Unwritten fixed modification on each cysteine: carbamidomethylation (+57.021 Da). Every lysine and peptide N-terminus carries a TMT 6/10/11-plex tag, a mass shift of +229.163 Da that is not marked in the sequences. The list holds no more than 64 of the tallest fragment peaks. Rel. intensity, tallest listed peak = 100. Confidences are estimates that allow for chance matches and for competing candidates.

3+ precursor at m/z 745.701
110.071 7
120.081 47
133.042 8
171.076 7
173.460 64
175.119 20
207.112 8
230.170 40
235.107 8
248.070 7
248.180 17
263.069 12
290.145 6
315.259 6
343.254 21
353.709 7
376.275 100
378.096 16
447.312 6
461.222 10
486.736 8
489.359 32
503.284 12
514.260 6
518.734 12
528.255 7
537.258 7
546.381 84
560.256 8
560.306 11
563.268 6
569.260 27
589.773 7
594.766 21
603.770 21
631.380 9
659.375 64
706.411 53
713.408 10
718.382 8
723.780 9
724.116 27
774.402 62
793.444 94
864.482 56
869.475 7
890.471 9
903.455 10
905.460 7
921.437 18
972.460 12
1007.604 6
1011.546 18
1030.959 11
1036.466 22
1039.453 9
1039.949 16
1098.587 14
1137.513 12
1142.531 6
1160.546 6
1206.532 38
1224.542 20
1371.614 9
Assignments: {"376.275": "y1 +K", "489.359": "y2 +L", "546.381": "y3 +G", "706.411": "y4 +C", "353.709": "y4(2+)", "793.444": "y5 +S", "864.482": "y6 +A", "1011.546": "y7 +F", "1098.587": "y8 +S", "343.254": "b1 +L", "503.284": "b2 +C", "560.306": "b3 +G", "659.375": "b4 +V", "774.402": "b5 +D", "921.437": "b6 +M[Oxidation]", "1036.466": "b7 +D", "1137.513": "b8 +T", "1224.542": "b9 +S", "1371.614": "b10 +F", "972.460": "b7-CH4SO", "1160.546": "b9-CH4SO", "1206.532": "b9-H2O", "315.259": "a1", "631.380": "a4", "207.112": "int SF-CO", "235.107": "int SF", "248.070": "int SC", "263.069": "int DM[Oxidation]", "378.096": "int DM[Oxidation]D", "120.081": "imm(F)", "133.042": "imm(C(cam))", "230.170": "cleaved tag"}
Proposed peptides:
* LCGVDM[Oxidation]DTSFASCGLK (very high)
Mods: oxidation on M6; Formula: C88[13C]8H157N21[15N]2O31S3; Calculated monoisotopic mass: 2234.0787 Da; Matched intensity: 70%; Bond coverage: 15 of 15; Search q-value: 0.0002; Protein: Fibrous sheath-interacting protein 2 (FSIP2, Q5CZC0); Measured neutral mass: 2234.081 Da; Residues the ladder does not order: none

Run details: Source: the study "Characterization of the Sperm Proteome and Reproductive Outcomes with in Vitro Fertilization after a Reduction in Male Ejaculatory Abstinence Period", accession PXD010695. In terms of species, the sample is from Homo sapiens. Sample details: material: sperm from semen; clinical group: normal. Proteins were subjected to digestion with trypsin. MS instrument: Orbitrap Fusion | fragmentation: HCD.